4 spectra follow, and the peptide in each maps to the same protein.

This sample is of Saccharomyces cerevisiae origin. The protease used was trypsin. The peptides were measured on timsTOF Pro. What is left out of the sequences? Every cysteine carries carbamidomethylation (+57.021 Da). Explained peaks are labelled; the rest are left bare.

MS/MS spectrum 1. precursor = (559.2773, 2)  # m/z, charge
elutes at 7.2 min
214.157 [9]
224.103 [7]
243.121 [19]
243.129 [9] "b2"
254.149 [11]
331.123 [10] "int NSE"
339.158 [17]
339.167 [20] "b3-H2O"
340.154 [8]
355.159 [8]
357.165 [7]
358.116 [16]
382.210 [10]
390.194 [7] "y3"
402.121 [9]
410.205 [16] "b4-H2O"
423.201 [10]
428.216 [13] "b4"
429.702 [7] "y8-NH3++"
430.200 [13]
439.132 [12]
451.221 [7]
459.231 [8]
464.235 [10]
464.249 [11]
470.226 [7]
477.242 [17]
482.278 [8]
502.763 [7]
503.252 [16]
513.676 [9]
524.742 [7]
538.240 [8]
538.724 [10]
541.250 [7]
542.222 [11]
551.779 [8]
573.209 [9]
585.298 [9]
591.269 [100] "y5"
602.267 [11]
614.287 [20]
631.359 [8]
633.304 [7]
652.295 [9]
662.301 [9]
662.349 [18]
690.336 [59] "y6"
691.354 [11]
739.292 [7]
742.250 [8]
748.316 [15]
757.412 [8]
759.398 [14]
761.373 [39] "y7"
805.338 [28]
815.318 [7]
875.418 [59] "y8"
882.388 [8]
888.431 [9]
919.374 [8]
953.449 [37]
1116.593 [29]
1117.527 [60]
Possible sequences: {"EINAVNSENK": "firm"}

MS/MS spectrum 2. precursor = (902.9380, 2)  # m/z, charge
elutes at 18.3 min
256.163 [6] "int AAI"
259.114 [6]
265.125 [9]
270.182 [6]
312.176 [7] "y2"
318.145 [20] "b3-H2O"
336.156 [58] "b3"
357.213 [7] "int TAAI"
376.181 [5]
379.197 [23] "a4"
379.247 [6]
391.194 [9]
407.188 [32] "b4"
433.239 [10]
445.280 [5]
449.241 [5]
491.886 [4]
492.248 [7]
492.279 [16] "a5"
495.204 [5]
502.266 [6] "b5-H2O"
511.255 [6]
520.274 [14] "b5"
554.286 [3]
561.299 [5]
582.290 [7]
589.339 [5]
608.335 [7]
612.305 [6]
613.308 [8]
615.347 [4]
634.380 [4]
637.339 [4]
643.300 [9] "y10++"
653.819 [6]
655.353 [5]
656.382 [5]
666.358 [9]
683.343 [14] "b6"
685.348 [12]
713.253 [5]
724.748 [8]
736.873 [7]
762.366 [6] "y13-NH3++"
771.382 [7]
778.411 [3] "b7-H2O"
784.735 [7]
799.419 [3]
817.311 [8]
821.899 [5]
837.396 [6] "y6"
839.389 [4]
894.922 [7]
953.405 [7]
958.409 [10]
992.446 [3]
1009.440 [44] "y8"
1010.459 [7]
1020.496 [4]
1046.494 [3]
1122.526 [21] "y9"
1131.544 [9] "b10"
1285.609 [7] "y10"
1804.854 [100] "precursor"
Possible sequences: {"YTAAIYLGDYNFTHR": "firm"}

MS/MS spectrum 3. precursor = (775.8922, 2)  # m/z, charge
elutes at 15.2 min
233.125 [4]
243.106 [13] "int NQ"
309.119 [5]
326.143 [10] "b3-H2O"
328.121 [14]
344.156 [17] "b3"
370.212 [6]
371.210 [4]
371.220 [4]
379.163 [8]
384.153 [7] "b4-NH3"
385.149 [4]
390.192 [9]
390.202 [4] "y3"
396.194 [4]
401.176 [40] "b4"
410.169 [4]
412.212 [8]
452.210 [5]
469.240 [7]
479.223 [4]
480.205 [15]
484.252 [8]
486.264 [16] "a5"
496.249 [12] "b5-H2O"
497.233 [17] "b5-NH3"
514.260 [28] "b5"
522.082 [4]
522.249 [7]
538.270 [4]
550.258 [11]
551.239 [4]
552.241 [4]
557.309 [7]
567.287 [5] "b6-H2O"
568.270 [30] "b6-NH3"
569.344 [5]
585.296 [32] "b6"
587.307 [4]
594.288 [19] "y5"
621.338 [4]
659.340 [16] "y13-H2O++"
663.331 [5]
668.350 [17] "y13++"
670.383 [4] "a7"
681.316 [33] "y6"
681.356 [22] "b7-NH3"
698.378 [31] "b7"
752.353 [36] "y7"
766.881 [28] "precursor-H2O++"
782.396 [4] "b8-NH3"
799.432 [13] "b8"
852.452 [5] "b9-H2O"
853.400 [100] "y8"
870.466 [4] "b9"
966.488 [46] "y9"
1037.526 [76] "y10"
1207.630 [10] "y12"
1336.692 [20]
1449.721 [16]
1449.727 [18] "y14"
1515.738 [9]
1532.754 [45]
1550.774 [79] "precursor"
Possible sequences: {"TNQGLAITASGFNEK": "firm"}

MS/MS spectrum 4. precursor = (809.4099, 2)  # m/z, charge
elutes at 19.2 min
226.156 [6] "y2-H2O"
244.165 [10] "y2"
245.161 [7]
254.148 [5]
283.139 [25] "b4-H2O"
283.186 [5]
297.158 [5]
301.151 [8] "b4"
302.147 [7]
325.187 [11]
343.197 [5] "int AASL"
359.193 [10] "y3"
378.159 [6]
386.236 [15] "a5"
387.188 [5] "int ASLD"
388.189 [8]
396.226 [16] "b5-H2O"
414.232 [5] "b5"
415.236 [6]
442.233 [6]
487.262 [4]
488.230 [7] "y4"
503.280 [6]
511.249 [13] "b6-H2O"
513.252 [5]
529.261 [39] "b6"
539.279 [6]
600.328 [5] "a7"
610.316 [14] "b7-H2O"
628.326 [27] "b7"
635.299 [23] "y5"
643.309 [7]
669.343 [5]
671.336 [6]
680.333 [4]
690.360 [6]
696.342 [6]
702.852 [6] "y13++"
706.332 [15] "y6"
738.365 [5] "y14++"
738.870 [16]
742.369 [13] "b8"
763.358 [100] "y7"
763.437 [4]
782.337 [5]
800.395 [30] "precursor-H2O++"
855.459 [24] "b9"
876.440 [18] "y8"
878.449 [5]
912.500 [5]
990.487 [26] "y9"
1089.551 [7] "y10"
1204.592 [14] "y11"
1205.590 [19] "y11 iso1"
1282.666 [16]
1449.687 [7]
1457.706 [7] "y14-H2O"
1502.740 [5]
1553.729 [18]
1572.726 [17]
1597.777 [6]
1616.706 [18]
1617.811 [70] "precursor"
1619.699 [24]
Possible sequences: {"AAASLDVNIGAFEDPK": "firm"}

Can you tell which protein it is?
A-factor-processing enzyme (STE23, Q06010).

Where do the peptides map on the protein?
AAASLDVNIGAFEDPK (96-111), EINAVNSENK (192-201), TNQGLAITASGFNEK (633-647), YTAAIYLGDYNFTHR (916-930).

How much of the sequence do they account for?
56 of its 1027 residues (5%).